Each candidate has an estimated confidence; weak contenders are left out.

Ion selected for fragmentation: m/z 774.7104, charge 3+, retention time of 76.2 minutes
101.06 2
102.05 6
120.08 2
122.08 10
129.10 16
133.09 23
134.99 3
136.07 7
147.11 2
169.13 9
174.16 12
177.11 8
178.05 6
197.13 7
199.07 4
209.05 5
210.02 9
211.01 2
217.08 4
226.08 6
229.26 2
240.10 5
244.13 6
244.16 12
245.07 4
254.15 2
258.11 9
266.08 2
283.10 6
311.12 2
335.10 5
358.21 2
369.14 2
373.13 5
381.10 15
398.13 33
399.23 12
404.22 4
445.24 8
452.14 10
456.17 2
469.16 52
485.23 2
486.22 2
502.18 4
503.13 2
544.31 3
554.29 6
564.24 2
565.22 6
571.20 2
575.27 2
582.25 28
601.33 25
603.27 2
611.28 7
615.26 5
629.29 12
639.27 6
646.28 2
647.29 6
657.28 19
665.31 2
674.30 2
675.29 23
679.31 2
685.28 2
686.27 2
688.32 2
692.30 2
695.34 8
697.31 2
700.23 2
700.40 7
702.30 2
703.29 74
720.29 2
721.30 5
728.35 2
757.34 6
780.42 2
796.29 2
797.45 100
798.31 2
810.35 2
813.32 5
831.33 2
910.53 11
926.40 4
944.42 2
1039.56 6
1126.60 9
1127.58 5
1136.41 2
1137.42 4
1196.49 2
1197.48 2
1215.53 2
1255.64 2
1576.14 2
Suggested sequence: [Gln->pyro-Glu]-QNGDALLDEQESEIPVGVSNPK - confident
Modifications: cyclisation to pyroglutamate on the N-terminus
Matched intensity: 58%
Bond coverage: 19 of 21
From protein: Sodium/calcium exchanger membrane region domain-containing protein (VC_2522, Q9KP54)
Protein positions: 165-186
Organism: Vibrio cholerae
Order taken from the database: Q1-N2, E9-Q10
Explained peaks: 147.11: y1 | 244.16: y2 | 358.21: y3 | 445.24: y4 | 544.31: y5 | 601.33: y6 | 700.40: y7 | 797.45: y8 | 399.23: y8 2+ | 910.53: y9 | 1039.56: y10 | 1126.60: y11 | 1255.64: y12 | 226.08: b2 | 283.10: b3 | 398.13: b4 | 469.16: b5 | 582.25: b6 | 695.34: b7 | 810.35: b8 | 1196.49: b11 | 129.10: y1-H2O | 780.42: y8-NH3 | 209.05: b2-NH3 | 266.08: b3-NH3 | 381.10: b4-NH3 | 452.14: b5-NH3 | 564.24: b6-H2O | 565.22: b6-NH3 | 169.13: int. PV-CO | 197.13: int. PV | 199.07: int. ES-H2O | 217.08: int. ES | 240.10: int. EQ-H2O | 244.13: int. GVS | 245.07: int. DE | 254.15: int. PVG | 258.11: int. EQ | 373.13: int. DEQ | 486.22: int. LDEQ | 502.18: int. DEQE | 554.29: int. PVGVSN | 102.05: imm E

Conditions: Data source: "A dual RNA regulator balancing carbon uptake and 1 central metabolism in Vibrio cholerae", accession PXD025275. Origin (species): Vibrio cholerae O1 biovar El Tor str. N16961. Sample details: material: cell lysate immunoprecipitate; genotype: wild type with empty vector control; treatment: anti-FLAG pull-down; medium: LB; time: mid-log phase. Proteins were subjected to digestion with trypsin. Instrument: Q Exactive Plus, HCD.